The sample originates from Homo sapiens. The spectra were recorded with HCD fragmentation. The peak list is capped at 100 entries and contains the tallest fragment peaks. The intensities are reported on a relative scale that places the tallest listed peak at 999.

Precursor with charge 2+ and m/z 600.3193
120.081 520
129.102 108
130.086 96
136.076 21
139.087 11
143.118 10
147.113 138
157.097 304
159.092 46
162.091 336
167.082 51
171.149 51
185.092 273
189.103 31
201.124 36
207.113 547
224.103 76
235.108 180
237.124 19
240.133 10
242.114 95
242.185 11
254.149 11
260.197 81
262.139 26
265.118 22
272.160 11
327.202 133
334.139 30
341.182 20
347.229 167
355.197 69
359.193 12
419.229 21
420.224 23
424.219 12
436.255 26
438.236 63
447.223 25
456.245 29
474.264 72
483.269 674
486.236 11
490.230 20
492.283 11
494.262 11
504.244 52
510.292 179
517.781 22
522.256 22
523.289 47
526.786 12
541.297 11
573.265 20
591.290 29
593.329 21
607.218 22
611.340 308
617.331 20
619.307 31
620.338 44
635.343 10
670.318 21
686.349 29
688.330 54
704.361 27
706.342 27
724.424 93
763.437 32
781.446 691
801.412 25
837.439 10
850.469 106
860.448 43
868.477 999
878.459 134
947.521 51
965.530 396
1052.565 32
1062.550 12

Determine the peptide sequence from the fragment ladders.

The precursor, m/z 600.3193 with charge state 2+, has neutral mass 1198.624 Da.

Stepping through the y ions from the C-terminus, beginning from water plus a proton (19.018):
y1 147.113: +128.095 = K
y2 260.197: +113.084 = L/I
y3 347.229: +87.032 = S
y4 510.292: +163.063 = Y
y5 611.340: +101.048 = T
y6 724.424: +113.084 = L/I
y7 781.446: +57.022 = G
y8 868.477: +87.031 = S
y9 965.530: +97.053 = P
y10 1052.565: +87.035 = S
Last y ion to MH+: 147.07 = F

Assigned peptide FSPSGLTYSLK, theoretical mass 1198.623 Da. These steps cannot tell L from I.

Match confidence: 99%
Identified fragments:
120.081 immonium F
129.102 y1-H2O
130.086 y1-NH3
136.076 immonium Y
147.113 y1
157.097 internal-SP-CO
167.082 internal-SP-H2O
185.092 internal-SP
201.124 internal-SL
207.113 a2
224.103 internal-PSG-H2O
235.108 b2
237.124 internal-TY-CO
242.114 internal-PSG
242.185 y2-H2O
254.149 internal-GLT-H2O
260.197 y2
265.118 internal-TY
272.160 internal-GLT
347.229 y3
355.197 internal-PSGL
359.193 internal-SGLT
456.245 internal-PSGLT
474.264 y9-H2O++
483.269 y9++
492.283 y4-H2O
510.292 y4
517.781 y10-H2O++
526.786 y10++
593.329 y5-H2O
611.340 y5
619.307 internal-PSGLTY
724.424 y6
763.437 y7-H2O
781.446 y7
850.469 y8-H2O
868.477 y8
947.521 y9-H2O
965.530 y9
1052.565 y10